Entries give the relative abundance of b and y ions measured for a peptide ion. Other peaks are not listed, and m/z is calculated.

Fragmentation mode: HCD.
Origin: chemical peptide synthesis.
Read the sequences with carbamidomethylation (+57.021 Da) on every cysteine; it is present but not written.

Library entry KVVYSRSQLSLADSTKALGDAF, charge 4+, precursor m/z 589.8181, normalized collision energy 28
166.086 Th, 100 "y1"
228.171 Th, 4 "b2"
237.123 Th, 13 "y2"
327.239 Th, 2 "b3"
474.767 Th, 2 "b8 2+"
531.309 Th, 5 "b9 2+"
574.825 Th, 13 "b10 2+"
612.339 Th, 5 "b17 3+"
631.367 Th, 13 "b11 2+"
650.034 Th, 4 "b18 3+"
666.885 Th, 10 "b12 2+"
669.041 Th, 6 "b19 3+"
707.383 Th, 25 "b20 3+"
710.367 Th, 2 "y20 3+"
721.388 Th, 2 "y7"
724.399 Th, 13 "b13 2+"
731.062 Th, 14 "b21 3+"
767.915 Th, 4 "b14 2+"
818.439 Th, 8 "b15 2+"
822.436 Th, 2 "y8"
882.486 Th, 2 "b16 2+"
909.468 Th, 2 "y9"
918.005 Th, 3 "b17 2+"
1061.610 Th, 1 "b9"

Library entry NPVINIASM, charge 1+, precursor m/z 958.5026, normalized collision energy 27
212.103 Th, 32 "b2"
237.090 Th, 3 "y2"
308.127 Th, 3 "y3"
311.171 Th, 100 "b3"
424.255 Th, 81 "b4"
535.254 Th, 7 "y5"
538.298 Th, 88 "b5"
648.339 Th, 8 "y6"
651.382 Th, 87 "b6"
722.420 Th, 33 "b7"
809.452 Th, 13 "b8"
844.460 Th, 10 "y8"

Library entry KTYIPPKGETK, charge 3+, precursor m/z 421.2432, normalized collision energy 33
147.113 Th, 17 "y1"
230.150 Th, 8 "b2"
248.160 Th, 28 "y2"
330.190 Th, 8 "y6 2+"
377.203 Th, 2 "y3"
378.716 Th, 52 "y7 2+"
393.213 Th, 10 "b3"
434.225 Th, 33 "y4"
506.297 Th, 26 "b4"
516.790 Th, 2 "y9 2+"
562.320 Th, 24 "y5"
567.314 Th, 5 "y10 2+"
603.350 Th, 4 "b5"
659.372 Th, 64 "y6"
756.425 Th, 100 "y7"
869.509 Th, 9 "y8"

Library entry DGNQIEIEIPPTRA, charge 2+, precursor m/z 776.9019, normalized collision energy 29
173.056 Th, 2 "b2"
246.156 Th, 3 "y2"
287.099 Th, 6 "b3"
415.157 Th, 21 "b4"
444.257 Th, 4 "y4"
528.241 Th, 10 "b5"
541.309 Th, 100 "y5"
654.393 Th, 14 "y6"
657.284 Th, 7 "b6"
732.378 Th, 1 "b13 2+"
770.368 Th, 5 "b7"
783.436 Th, 18 "y7"
896.520 Th, 17 "y8"
899.411 Th, 8 "b8"
1012.495 Th, 3 "b9"
1025.563 Th, 34 "y9"
1138.647 Th, 12 "y10"

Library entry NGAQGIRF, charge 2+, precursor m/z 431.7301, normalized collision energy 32
166.086 Th, 70 "y1"
172.072 Th, 51 "b2"
243.109 Th, 23 "b3"
322.187 Th, 25 "y2"
435.271 Th, 15 "y3"
492.293 Th, 84 "y4"
620.352 Th, 100 "y5"
691.389 Th, 46 "y6"
748.410 Th, 34 "y7"

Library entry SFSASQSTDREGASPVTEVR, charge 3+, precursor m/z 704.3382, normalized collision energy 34
175.119 Th, 17 "y1"
235.108 Th, 22 "b2"
274.187 Th, 19 "y2"
322.140 Th, 6 "b3"
350.703 Th, 3 "y6 2+"
504.278 Th, 8 "y4"
600.820 Th, 19 "y11 2+"
603.346 Th, 2 "y5"
658.334 Th, 7 "y12 2+"
700.399 Th, 14 "y6"
708.857 Th, 7 "y13 2+"
752.374 Th, 22 "y14 2+"
787.431 Th, 7 "y7"
816.403 Th, 18 "y15 2+"
859.919 Th, 55 "y16 2+"
895.437 Th, 35 "y17 2+"
915.489 Th, 7 "y9"
938.953 Th, 100 "y18 2+"
1044.532 Th, 4 "y10"

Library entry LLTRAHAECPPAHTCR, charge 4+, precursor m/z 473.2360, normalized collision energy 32
175.119 Th, 8 "y1"
227.175 Th, 7 "b2"
280.138 Th, 1 "y7 3+"
287.132 Th, 18 "y4 2+"
335.150 Th, 5 "y2"
346.714 Th, 18 "b6 2+"
371.177 Th, 15 "y6 2+"
382.232 Th, 8 "b7 2+"
419.703 Th, 88 "y7 2+"
436.197 Th, 34 "y3"
445.861 Th, 4 "y11 3+"
446.754 Th, 10 "b8 2+"
484.324 Th, 2 "b4"
485.582 Th, 2 "b13 3+"
499.718 Th, 18 "y8 2+"
521.574 Th, 4 "y13 3+"
526.769 Th, 39 "b9 2+"
555.256 Th, 100 "y14 3+"
564.240 Th, 3 "y9 2+"
573.256 Th, 27 "y4"
575.295 Th, 10 "b10 2+"
592.951 Th, 76 "y15 3+"
599.758 Th, 10 "y10 2+"
623.822 Th, 2 "b11 2+"
644.293 Th, 18 "y5"
659.340 Th, 5 "b12 2+"
668.288 Th, 2 "y11 2+"
692.420 Th, 11 "b6"
703.806 Th, 1 "y12 2+"
741.346 Th, 43 "y6"
763.457 Th, 2 "b7"
838.399 Th, 39 "y7"
892.500 Th, 3 "b8"
998.430 Th, 5 "y8"
1052.531 Th, 4 "b9"
1127.472 Th, 2 "y9"